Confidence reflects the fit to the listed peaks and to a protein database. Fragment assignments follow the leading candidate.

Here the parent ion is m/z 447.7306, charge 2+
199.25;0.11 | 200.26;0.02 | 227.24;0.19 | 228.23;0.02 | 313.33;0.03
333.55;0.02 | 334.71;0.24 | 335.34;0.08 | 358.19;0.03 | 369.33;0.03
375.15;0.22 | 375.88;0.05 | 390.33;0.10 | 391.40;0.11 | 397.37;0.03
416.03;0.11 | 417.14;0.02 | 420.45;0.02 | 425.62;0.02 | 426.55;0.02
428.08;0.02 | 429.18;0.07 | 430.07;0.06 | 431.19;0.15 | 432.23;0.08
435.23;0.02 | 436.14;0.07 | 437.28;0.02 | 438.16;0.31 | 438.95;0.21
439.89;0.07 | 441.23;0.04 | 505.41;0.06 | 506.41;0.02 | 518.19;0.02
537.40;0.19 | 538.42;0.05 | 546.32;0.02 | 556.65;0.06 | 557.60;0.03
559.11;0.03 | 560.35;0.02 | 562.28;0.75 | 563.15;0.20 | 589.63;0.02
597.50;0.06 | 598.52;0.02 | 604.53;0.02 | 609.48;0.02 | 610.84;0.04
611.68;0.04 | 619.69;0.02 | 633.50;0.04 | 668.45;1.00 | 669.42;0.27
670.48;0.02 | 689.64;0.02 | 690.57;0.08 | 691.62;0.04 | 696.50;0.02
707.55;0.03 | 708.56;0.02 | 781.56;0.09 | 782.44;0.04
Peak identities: 390.33 y4 | 537.40 y5 | 668.45 y6 | 334.71 y6++ | 781.56 y7 | 391.40 y7++ | 227.24 b2 | 505.41 b4 | 562.28 b5 | 199.25 a2 | 506.41 b4 isotope | 538.42 y5 isotope | 563.15 b5 isotope | 669.42 y6 isotope | 782.44 y7 isotope
Suggested sequence: ILMM(ox)GGTR (prob. 99%)
Mods: oxidation on M4 | Chemical formula: C36H67N11O11S2 | Precursor mass error: +0.4 ppm | Backbone bonds with an ion: 5 of 7 | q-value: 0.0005 | Stretches of unproven order: G6-R8

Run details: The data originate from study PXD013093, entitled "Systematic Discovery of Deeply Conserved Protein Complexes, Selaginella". Organism of origin: Selaginella moellendorffii. Native extract in Tris/NaCl/NP40 buffer; SEC or triple-column ion exchange (PolyWax, PolyWax, PolyCAT) HPLC fractionation; SP3 or ultrafiltration buffer exchange, reduction/alkylation, trypsin digest, C18 desalting; 75 min data-dependent LC-MS/MS on Orbitrap Fusion/Lumos. The sample: run type: fraction series; material: green tissue; extract: native protein extract, size exclusion chromatography; fraction: SEC fraction 23. The proteins had been digested by trypsin. The measurements were made on Orbitrap Fusion Lumos. Fragment masses are of low resolution, good to about 0.5 m/z.